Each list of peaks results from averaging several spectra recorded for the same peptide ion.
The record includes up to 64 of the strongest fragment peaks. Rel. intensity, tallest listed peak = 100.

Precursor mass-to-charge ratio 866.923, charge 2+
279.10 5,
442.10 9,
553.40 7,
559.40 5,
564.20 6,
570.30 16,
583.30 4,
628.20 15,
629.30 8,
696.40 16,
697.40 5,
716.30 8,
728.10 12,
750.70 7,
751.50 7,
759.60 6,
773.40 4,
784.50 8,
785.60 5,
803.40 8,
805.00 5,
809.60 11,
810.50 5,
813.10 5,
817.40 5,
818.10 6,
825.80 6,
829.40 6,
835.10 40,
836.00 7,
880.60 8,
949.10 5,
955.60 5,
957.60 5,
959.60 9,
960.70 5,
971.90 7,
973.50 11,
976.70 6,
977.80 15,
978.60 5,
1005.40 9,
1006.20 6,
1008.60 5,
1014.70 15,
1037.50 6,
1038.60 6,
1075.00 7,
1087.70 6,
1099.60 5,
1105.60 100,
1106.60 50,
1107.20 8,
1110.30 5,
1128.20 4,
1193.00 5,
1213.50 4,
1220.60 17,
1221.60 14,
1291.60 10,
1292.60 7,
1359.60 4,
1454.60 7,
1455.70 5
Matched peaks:
* 559.40 = y(5)
* 696.40 = y(6)
* 809.60 = y(7)
* 880.60 = y(8)
* 1008.60 = y(9)
* 1105.60 = y(10)
* 553.40 = y(10)^2
* 1220.60 = y(11)
* 1291.60 = y(12)
* 728.10 = y(13)^2
* 279.10 = b(2)
* 442.10 = b(3)
* 628.20 = b(5)
* 1037.50 = b(9)
* 1087.70 = y(10)-H2O
* 784.50 = y(14)-H2O^2
* 629.30 = b(5) 13C
* 697.40 = y(6) 13C
* 810.50 = y(7) 13C
* 1106.60 = y(10) 13C
* 1221.60 = y(11) 13C
* 1292.60 = y(12) 13C
Candidate: M(ox)MYADPQALHALLDK
Confidence: tentative
Other possibilities: MM(ox)YADPQALHALLDK (tentative)
Localization is not certain.
Source protein: Uroporphyrinogen decarboxylase (hemE, P29680); Species: Escherichia coli

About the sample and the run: The sample was taken from Escherichia coli. Precursor fragmentation: CID. Fragment masses are of low resolution, good to about 0.5 m/z.